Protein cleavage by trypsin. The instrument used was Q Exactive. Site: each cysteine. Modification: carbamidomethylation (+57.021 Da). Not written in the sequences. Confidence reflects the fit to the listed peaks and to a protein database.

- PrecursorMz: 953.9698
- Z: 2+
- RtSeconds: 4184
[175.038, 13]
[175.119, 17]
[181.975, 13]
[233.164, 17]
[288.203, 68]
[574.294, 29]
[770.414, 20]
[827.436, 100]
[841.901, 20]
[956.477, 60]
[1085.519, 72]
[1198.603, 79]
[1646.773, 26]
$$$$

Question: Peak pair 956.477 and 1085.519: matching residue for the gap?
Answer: That is a gap of 129.042, so it matches glutamate (E) (residue mass 129.043).

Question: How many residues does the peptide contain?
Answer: 17 residues long.

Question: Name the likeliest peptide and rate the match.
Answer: FLGNNYLEEGPVGNDIR
Confidence in the match: 0.99
Alternatives: nothing close

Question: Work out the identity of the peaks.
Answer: 827.436: y(8); 1198.603: y(11); 1085.519: y(10); 288.203: y(2); 956.477: y(9); 574.294: y(5); 1646.773: y(15); 770.414: y(7); 233.164: a(2); 175.119: y(1)

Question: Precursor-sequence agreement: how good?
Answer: The error is +1.5 ppm, given a calculated m/z of 953.9683.

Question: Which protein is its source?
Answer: AMP deaminase 1 (Ampd1, Q3V1D3), residues 698 to 714.

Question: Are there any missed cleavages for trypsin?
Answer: Missed sites: 0.